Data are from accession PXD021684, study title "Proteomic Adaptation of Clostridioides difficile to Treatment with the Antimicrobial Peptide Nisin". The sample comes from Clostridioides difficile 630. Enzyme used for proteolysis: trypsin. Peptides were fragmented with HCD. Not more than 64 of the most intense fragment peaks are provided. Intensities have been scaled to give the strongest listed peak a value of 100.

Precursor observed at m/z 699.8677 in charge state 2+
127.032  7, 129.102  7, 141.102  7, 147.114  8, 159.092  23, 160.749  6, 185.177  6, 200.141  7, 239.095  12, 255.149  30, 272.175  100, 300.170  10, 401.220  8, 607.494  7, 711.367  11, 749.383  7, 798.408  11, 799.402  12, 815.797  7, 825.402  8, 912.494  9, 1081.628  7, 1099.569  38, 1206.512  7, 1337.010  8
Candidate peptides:
* WITSLSGTSGYVK (confidence 90%)
Calculated monoisotopic mass: 1397.7191 Da; Bonds covered: 5 of 12; From protein: Membrane protein (CD630_20560, Q188C6); Protein positions: 170-182; Taxon: Clostridioides difficile; Neutral mass: 1397.721 Da
Fragment assignments: 147.11: y1 +K | 711.37: y7 | 798.41: y8 +S | 1099.57: y11 +TSL | 300.17: b2 +WI | 401.22: b3 +T | 129.10: y1-H2O | 272.18: a2 | 159.09: imm W